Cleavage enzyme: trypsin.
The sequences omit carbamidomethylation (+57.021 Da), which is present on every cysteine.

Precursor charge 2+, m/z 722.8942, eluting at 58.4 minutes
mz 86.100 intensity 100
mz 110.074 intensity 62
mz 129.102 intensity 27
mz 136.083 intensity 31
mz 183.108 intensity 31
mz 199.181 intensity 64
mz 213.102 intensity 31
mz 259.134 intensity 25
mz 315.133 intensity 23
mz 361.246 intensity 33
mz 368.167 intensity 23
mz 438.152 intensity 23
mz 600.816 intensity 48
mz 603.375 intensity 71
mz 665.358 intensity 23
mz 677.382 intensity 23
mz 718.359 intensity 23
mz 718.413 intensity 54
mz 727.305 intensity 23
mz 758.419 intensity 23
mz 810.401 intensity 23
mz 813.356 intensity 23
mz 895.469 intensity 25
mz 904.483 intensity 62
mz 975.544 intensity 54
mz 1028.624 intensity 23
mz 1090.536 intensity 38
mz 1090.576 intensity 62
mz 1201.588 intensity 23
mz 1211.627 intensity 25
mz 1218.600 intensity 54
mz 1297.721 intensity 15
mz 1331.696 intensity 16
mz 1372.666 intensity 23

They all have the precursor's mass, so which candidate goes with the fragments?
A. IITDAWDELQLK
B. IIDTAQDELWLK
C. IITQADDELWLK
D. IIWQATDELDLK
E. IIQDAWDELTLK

E - IIQDAWDELTLK.

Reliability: confident, 99%
Peak labels: 361.25: y3 | 603.38: y5 | 904.48: y7 | 1090.54: y9 | 1218.60: y10 | 1331.70: y11 | 129.10: y1-H2O | 1201.59: y10-NH3 | 199.18: a2 | 315.13: internal-QDA